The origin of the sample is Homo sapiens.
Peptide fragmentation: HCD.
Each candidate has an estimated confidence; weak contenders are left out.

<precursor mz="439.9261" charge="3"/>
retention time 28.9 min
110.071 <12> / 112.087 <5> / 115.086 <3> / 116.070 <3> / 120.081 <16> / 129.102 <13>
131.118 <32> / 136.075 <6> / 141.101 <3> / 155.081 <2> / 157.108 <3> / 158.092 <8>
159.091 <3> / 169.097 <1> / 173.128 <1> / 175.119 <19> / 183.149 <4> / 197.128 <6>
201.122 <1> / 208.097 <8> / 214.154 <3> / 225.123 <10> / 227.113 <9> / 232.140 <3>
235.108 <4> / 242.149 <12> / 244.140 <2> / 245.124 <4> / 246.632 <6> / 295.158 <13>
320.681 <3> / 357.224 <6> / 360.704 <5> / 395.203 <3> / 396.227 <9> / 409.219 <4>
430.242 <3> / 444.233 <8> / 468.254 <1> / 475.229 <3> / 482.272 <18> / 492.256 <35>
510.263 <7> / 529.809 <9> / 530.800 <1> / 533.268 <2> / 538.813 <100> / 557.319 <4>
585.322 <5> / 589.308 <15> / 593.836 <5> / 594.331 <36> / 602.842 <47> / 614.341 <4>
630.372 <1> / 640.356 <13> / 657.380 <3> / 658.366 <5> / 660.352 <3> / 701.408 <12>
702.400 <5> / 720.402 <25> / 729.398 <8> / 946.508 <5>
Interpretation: LQLSRPITFSR
Certainty: 99%
Lower-ranked matches: none found
Mods: none | Calculated mass: 1316.7565 Da | Error: +0.0 ppm | Share of listed intensity explained: 64% | Cleavages seen: 7 of 10 | Taxon: Homo sapiens | Measured neutral mass: 1316.756 Da | Residues the ladder does not order: S4-R5, P6-I7, F9-S10
Peak annotations:
110.071 <12> unassigned / 112.087 <5> imm R-NH3 / 115.086 <3> unassigned / 116.070 <3> unassigned / 120.081 <16> imm F / 129.102 <13> unassigned
131.118 <32> unassigned / 136.075 <6> unassigned / 141.101 <3> unassigned / 155.081 <2> unassigned / 157.108 <3> y1-H2O / 158.092 <8> y1-NH3
159.091 <3> unassigned / 169.097 <1> unassigned / 173.128 <1> internal LS-CO / 175.119 <19> y1 / 183.149 <4> unassigned / 197.128 <6> unassigned
201.122 <1> internal LS / 208.097 <8> unassigned / 214.154 <3> a2 / 225.123 <10> b2-NH3 / 227.113 <9> unassigned / 232.140 <3> unassigned
235.108 <4> internal FS / 242.149 <12> b2 / 244.140 <2> y2-H2O / 245.124 <4> y2-NH3 / 246.632 <6> y4-H2O 2+ / 295.158 <13> unassigned
320.681 <3> unassigned / 357.224 <6> internal LSR / 360.704 <5> y6 2+ / 395.203 <3> unassigned / 396.227 <9> unassigned / 409.219 <4> y3
430.242 <3> y7-NH3 2+ / 444.233 <8> unassigned / 468.254 <1> unassigned / 475.229 <3> unassigned / 482.272 <18> y8 2+ / 492.256 <35> y4-H2O
510.263 <7> y4 / 529.809 <9> y9-H2O 2+ / 530.800 <1> unassigned / 533.268 <2> unassigned / 538.813 <100> y9 2+ / 557.319 <4> unassigned
585.322 <5> unassigned / 589.308 <15> unassigned / 593.836 <5> y10-H2O 2+ / 594.331 <36> y10-NH3 2+ / 602.842 <47> y10 2+ / 614.341 <4> unassigned
630.372 <1> unassigned / 640.356 <13> unassigned / 657.380 <3> unassigned / 658.366 <5> unassigned / 660.352 <3> unassigned / 701.408 <12> unassigned
702.400 <5> unassigned / 720.402 <25> y6 / 729.398 <8> unassigned / 946.508 <5> y8-NH3
Probable co-eluting peptide: RWTLTAPPGYR, 3+, precursor 439.91. Ions: y3 395.203, b3 444.233, b4 557.319, y5 589.308, b5 658.366, b6 729.398